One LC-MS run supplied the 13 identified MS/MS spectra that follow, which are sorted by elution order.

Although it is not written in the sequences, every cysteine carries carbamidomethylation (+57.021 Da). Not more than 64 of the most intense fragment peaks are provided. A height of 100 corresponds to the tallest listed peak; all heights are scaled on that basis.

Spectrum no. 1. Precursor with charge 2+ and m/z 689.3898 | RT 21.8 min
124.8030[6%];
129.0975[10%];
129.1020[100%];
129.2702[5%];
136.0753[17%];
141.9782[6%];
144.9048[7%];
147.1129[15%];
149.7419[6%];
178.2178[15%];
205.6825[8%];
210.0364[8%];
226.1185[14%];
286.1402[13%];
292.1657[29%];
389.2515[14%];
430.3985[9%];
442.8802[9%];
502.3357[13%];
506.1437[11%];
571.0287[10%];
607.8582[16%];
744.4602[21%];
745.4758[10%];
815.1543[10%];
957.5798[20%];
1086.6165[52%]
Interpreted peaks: 147.11 -> y1; 389.25 -> y3; 502.34 -> y4; 744.46 -> y6; 957.58 -> y8; 1086.62 -> y9; 607.86 -> y10 2+; 292.17 -> b2; 129.10 -> y1-H2O; 136.08 -> imm. Y
Ranked matches: {"YKENVIELNKK": 0.99}

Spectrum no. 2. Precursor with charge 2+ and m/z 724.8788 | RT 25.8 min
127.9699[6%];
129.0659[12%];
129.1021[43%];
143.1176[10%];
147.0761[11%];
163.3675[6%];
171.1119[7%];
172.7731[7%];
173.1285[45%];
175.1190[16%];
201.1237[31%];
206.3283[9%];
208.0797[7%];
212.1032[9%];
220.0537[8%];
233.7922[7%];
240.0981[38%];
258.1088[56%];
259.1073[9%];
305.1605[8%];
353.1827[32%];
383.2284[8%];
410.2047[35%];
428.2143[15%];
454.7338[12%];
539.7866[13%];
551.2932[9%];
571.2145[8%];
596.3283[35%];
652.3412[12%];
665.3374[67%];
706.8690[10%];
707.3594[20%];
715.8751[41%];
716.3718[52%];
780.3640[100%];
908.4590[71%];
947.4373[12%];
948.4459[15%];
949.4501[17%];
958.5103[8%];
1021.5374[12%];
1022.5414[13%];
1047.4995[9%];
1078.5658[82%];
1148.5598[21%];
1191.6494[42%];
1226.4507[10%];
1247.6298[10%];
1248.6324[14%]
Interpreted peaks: 175.12 -> y1; 551.29 -> y4; 665.34 -> y5; 780.36 -> y6; 908.46 -> y7; 454.73 -> y7 2+; 1021.54 -> y8; 1078.57 -> y9; 539.79 -> y9 2+; 1191.65 -> y10; 596.33 -> y10 2+; 258.11 -> b2; 428.21 -> b4; 305.16 -> y2-NH3; 240.10 -> b2-H2O; 353.18 -> b3-H2O; 410.20 -> b4-H2O; 715.88 -> precursor-H2O 2+; 716.37 -> precursor-NH3 2+; 143.12 -> int LG-CO; 171.11 -> int LG; 1022.54 -> y8 iso1
Ranked matches: {"EQLGLKDNQTFR": 0.99}

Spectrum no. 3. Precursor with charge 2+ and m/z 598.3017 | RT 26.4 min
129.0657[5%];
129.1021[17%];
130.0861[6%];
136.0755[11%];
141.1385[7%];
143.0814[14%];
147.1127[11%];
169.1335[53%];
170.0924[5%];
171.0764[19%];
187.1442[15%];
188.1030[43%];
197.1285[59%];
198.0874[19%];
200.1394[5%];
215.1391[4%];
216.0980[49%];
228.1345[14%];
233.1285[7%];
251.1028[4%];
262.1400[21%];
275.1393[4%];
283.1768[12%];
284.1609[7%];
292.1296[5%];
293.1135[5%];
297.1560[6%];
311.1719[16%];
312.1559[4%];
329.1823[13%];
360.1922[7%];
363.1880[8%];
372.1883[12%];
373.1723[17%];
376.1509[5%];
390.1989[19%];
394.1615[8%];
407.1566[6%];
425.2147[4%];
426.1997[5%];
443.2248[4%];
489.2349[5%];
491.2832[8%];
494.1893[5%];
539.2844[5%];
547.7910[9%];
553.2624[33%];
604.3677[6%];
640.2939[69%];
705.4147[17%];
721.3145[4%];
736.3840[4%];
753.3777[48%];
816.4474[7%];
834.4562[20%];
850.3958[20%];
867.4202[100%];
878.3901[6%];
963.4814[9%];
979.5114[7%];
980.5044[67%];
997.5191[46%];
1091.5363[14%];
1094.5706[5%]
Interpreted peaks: 147.11 -> y1; 262.14 -> y2; 390.20 -> y3; 553.26 -> y4; 640.29 -> y5; 753.38 -> y6; 867.42 -> y7; 980.50 -> y8; 216.10 -> b2; 329.18 -> b3; 443.22 -> b4; 129.10 -> y1-H2O; 130.09 -> y1-NH3; 372.19 -> y3-H2O; 373.17 -> y3-NH3; 850.40 -> y7-NH3; 963.48 -> y8-NH3; 198.09 -> b2-H2O; 311.17 -> b3-H2O; 312.16 -> b3-NH3; 425.21 -> b4-H2O; 426.20 -> b4-NH3; 539.28 -> b5-NH3; 188.10 -> a2; 187.14 -> int TL-CO; 197.13 -> int TL-H2O; 200.14 -> int LN-CO; 215.14 -> int TL; 228.13 -> int LN; 251.10 -> int SY; 292.13 -> int YQ; 407.16 -> int YQD; 494.19 -> int SYQD; 136.08 -> imm. Y
Ranked matches: {"NTLNLSYQDK": 0.99}

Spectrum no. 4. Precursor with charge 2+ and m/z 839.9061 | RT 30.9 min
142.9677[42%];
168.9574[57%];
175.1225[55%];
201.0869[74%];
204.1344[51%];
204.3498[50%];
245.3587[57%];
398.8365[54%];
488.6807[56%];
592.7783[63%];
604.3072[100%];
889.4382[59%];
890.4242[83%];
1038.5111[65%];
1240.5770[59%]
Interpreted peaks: 204.13 -> y2; 604.31 -> y6; 889.44 -> y9; 201.09 -> b2
Ranked matches: {"EAINTNFDGIAQSNGK": 0.90}

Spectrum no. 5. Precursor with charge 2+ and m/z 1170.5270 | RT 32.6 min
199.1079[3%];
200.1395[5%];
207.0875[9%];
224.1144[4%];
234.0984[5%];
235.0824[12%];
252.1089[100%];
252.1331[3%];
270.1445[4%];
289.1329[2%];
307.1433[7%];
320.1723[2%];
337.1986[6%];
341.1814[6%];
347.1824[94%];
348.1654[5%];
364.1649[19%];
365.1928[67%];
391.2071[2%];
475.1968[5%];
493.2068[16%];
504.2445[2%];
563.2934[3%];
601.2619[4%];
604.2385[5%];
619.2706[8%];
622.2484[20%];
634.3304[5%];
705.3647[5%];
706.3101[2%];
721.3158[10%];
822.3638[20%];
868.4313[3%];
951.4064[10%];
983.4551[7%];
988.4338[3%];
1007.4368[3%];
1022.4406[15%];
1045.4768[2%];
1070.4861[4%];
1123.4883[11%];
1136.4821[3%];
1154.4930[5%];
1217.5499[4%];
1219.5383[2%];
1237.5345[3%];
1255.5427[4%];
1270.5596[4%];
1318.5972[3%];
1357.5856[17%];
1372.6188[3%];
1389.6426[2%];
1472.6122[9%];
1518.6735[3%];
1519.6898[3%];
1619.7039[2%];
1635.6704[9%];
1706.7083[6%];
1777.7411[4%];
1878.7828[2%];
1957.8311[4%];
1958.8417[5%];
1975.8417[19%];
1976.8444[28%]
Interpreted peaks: 307.14 -> y2; 364.16 -> y3; 493.21 -> y4; 622.25 -> y5; 721.32 -> y6; 822.36 -> y7; 951.41 -> y8; 1022.44 -> y9; 1123.49 -> y10; 1270.56 -> y11; 1357.59 -> y12; 1472.61 -> y13; 1635.67 -> y14; 1706.71 -> y15; 1777.74 -> y16; 1878.78 -> y17; 1975.84 -> y18; 988.43 -> y18 2+; 252.11 -> b2; 365.19 -> b3; 563.29 -> b5; 634.33 -> b6; 705.36 -> b7; 868.43 -> b8; 983.46 -> b9; 1070.49 -> b10; 1217.55 -> b11; 1318.60 -> b12; 1389.64 -> b13; 1518.67 -> b14; 1619.70 -> b15; 289.13 -> y2-H2O; 475.20 -> y4-H2O; 604.24 -> y5-H2O; 1957.83 -> y18-H2O; 234.10 -> b2-H2O; 235.08 -> b2-NH3; 347.18 -> b3-H2O; 348.17 -> b3-NH3; 1372.62 -> b13-NH3; 1958.84 -> b18-H2O; 224.11 -> a2; 337.20 -> a3; 199.11 -> int PT; 252.13 -> int PTA-H2O; 270.14 -> int PTA; 341.18 -> int PTAA; 504.24 -> int PTAAY; 619.27 -> int PTAAYD; 1519.69 -> b14 iso1; 1976.84 -> y18 iso1
Ranked matches: {"HNIPTAAYDSFTAETVEEGCK": 0.99}

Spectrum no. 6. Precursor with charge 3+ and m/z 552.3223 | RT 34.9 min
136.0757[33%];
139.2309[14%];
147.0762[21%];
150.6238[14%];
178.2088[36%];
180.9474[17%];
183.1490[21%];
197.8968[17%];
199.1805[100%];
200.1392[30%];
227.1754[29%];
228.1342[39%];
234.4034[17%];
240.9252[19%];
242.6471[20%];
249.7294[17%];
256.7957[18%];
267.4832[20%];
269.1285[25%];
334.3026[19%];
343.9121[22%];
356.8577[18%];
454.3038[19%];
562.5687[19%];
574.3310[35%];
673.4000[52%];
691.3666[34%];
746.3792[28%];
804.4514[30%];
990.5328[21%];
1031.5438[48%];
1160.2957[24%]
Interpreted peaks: 574.33 -> y5; 673.40 -> y6; 1031.54 -> y10; 227.18 -> b2; 454.30 -> b4; 199.18 -> a2
Ranked matches: {"LINLGIDSGVVDGKVR": 0.90}

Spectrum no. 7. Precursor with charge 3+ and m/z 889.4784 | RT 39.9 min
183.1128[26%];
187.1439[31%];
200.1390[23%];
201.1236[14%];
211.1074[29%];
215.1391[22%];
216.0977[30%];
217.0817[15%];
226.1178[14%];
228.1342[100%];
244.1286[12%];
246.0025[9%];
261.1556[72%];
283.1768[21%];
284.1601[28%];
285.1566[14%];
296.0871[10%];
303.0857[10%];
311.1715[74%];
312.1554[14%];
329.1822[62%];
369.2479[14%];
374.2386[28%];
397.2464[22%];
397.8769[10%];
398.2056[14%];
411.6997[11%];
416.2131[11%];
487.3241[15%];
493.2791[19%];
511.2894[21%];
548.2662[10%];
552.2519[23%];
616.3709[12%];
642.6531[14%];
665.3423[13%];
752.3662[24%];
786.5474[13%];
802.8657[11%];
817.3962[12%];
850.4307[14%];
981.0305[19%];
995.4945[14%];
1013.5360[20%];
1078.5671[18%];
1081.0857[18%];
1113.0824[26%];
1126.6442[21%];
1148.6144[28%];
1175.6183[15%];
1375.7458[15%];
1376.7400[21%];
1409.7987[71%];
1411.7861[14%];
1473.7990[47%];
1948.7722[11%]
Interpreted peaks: 261.16 -> y2; 374.24 -> y3; 487.32 -> y4; 616.37 -> y5; 850.43 -> y7; 1376.74 -> y12; 1473.80 -> y13; 1113.08 -> y21 2+; 228.13 -> b2; 329.18 -> b3; 244.13 -> y2-NH3; 1126.64 -> y10-CH4SO; 1409.80 -> y13-CH4SO; 1081.09 -> y21-CH4SO 2+; 211.11 -> b2-NH3; 311.17 -> b3-H2O; 312.16 -> b3-NH3; 511.29 -> b5-H2O; 1175.62 -> b12-H2O; 200.14 -> a2; 183.11 -> int LS-H2O; 187.14 -> int TL-CO; 201.12 -> int LS; 215.14 -> int TL; 216.10 -> int NT; 217.08 -> int SE; 284.16 -> int PSV; 285.16 -> int LGN; 397.25 -> int PSVI; 416.21 -> int NTLS
Ranked matches: {"LNTLSLGNSGVHPSVINLM[Oxidation]SELINK": 0.90}

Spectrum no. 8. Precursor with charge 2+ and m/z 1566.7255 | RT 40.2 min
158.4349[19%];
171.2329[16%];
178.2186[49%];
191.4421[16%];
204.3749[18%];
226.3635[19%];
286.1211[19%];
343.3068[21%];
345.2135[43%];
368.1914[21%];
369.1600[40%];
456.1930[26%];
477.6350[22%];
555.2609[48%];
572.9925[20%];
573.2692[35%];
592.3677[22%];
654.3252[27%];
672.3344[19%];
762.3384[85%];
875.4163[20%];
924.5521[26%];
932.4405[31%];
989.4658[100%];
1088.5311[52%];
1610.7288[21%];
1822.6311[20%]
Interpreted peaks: 762.34 -> y7; 875.42 -> y8; 932.44 -> y9; 989.47 -> y10; 1088.53 -> y11; 1610.73 -> y15; 573.27 -> b6; 672.33 -> b7; 456.19 -> b5-H2O; 555.26 -> b6-H2O; 654.33 -> b7-H2O; 286.12 -> int PMG
Ranked matches: {"SPMGTVVGSFATTQASYTEEVGGISNNANDK": 0.90}

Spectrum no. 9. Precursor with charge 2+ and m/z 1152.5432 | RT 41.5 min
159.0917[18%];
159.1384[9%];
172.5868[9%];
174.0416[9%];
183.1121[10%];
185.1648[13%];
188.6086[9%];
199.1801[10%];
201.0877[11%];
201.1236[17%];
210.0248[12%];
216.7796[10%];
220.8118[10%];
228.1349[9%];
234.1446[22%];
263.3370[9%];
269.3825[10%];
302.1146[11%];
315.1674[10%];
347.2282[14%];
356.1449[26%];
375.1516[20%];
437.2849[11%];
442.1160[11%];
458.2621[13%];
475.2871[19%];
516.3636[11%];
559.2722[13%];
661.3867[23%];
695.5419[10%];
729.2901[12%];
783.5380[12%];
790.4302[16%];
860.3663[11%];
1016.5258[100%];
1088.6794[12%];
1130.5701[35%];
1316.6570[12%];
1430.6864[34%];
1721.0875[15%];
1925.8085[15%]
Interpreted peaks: 234.14 -> y2; 347.23 -> y3; 475.29 -> y4; 661.39 -> y6; 790.43 -> y7; 1016.53 -> y9; 1130.57 -> y10; 1316.66 -> y11; 1430.69 -> y13; 201.12 -> b2; 458.26 -> y4-NH3; 183.11 -> b2-H2O; 201.09 -> int AE; 228.13 -> int VQ; 302.11 -> int DW; 315.17 -> int SVQ; 356.14 -> int PEE; 375.15 -> int SATD; 159.09 -> imm. W
Ranked matches: {"ISATDWAEGGWNPEESVQLSK": 0.98}

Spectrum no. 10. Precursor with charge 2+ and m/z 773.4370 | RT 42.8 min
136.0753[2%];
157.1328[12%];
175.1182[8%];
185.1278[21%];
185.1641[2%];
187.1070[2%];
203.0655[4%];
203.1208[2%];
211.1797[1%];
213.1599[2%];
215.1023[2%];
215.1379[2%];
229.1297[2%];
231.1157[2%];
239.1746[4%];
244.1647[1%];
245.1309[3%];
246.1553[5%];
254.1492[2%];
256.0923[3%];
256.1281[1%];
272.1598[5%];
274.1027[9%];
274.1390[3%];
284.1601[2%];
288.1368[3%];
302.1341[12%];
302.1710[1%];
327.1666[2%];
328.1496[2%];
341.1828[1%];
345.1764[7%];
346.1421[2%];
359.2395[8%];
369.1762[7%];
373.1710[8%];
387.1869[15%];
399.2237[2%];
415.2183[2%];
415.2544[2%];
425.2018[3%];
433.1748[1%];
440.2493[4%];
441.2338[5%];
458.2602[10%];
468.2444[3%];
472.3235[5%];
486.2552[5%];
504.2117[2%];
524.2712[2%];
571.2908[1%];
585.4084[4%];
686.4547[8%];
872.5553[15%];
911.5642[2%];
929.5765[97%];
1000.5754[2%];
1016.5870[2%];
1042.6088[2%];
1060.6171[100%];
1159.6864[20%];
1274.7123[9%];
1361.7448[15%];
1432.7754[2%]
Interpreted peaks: 175.12 -> y1; 246.16 -> y2; 359.24 -> y3; 472.32 -> y4; 585.41 -> y5; 686.45 -> y6; 872.56 -> y8; 929.58 -> y9; 1060.62 -> y10; 1159.69 -> y11; 1274.71 -> y12; 1361.74 -> y13; 1432.78 -> y14; 185.13 -> b2; 272.16 -> b3; 387.19 -> b4; 486.26 -> b5; 229.13 -> y2-NH3; 911.56 -> y9-H2O; 1042.61 -> y10-H2O; 254.15 -> b3-H2O; 369.18 -> b4-H2O; 468.24 -> b5-H2O; 157.13 -> a2; 244.16 -> a3; 458.26 -> a5; 187.11 -> int VS; 203.07 -> int SD; 203.12 -> int VM-CO; 215.10 -> int DV; 215.14 -> int TL; 231.12 -> int VM; 256.09 -> int ASD-H2O; 274.10 -> int ASD; 284.16 -> int STL-H2O; 288.14 -> int VMG; 302.13 -> int SDV; 302.17 -> int STL; 345.18 -> int GVST; 346.14 -> int DVM; 373.17 -> int ASDV; 415.25 -> int STLI; 433.17 -> int SDVM
Ranked matches: {"LASDVMGVSTLIIAR": 0.99}

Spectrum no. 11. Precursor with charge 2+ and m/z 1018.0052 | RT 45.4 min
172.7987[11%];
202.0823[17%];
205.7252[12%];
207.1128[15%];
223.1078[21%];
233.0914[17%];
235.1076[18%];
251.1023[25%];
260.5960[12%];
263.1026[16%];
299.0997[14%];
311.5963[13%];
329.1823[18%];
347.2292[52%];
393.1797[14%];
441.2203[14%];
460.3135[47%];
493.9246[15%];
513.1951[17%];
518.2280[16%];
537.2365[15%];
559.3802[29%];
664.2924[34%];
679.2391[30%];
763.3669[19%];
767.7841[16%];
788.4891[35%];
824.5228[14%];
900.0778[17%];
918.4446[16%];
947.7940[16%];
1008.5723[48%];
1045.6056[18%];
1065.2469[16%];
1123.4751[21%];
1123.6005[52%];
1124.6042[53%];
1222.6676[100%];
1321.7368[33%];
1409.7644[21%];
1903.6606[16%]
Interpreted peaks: 347.23 -> y3; 460.31 -> y4; 559.38 -> y5; 788.49 -> y7; 1008.57 -> y9; 1123.60 -> y10; 1222.67 -> y11; 1321.74 -> y12; 251.10 -> b2; 513.20 -> b4; 233.09 -> b2-H2O; 223.11 -> a2; 202.08 -> int NS; 207.11 -> int SF-CO; 235.11 -> int SF; 263.10 -> int FD; 329.18 -> int TQV; 393.18 -> int YTQ; 1124.60 -> y10 iso1
Ranked matches: {"YSFDNSVVDGYTQVLSLK": 0.99}

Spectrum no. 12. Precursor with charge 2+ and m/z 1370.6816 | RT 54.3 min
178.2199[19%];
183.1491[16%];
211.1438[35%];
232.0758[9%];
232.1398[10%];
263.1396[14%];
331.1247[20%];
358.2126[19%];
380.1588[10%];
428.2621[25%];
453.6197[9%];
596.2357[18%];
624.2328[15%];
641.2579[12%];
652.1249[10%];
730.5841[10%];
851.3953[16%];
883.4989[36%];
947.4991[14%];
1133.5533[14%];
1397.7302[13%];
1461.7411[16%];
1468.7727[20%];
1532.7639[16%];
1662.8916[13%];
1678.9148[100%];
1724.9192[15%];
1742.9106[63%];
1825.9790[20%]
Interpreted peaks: 232.14 -> y2; 947.50 -> y8; 1133.55 -> y10; 1461.74 -> y13; 1532.76 -> y14; 1742.91 -> y16; 641.26 -> b5; 851.40 -> b7; 428.26 -> y4-CH4SO; 883.50 -> y8-CH4SO; 1397.73 -> y13-CH4SO; 1468.77 -> y14-CH4SO; 1678.91 -> y16-CH4SO; 1724.92 -> y16-H2O; 1825.98 -> y17-CH4SO; 380.16 -> b3-H2O; 624.23 -> b5-NH3; 331.12 -> int SEN; 358.21 -> int PLF
Ranked matches: {"FYSENPLFPIANTIADINIDM[Oxidation]IGR": 0.90}

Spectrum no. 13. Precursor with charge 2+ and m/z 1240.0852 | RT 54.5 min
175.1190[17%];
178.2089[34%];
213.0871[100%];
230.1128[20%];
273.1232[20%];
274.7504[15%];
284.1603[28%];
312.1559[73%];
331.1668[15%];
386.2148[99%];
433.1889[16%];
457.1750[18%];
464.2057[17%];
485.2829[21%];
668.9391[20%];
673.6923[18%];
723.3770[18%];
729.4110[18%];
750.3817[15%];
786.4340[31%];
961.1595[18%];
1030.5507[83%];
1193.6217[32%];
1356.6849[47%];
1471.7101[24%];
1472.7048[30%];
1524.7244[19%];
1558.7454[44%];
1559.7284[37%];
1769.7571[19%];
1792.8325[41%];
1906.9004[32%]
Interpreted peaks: 175.12 -> y1; 386.21 -> y3; 485.28 -> y4; 729.41 -> y6; 786.43 -> y7; 1030.55 -> y9; 1193.62 -> y10; 1356.68 -> y11; 1471.71 -> y12; 1558.75 -> y13; 1792.83 -> y15; 457.18 -> b4-H2O; 213.09 -> int DP; 312.16 -> int PDV; 433.19 -> int PFGM; 1472.70 -> y12 iso1
Ranked matches: {"FDPDVLSFSDYYPFGMLVPNR": 0.99}

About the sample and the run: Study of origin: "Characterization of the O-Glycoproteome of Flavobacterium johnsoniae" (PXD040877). Taxonomy: Flavobacterium johnsoniae UW101. Sample details: strain: UW101; extract: SDS-PAGE gel bands, trypsin digest. Digestion was done with trypsin. Instrument for these spectra: Orbitrap Fusion Lumos.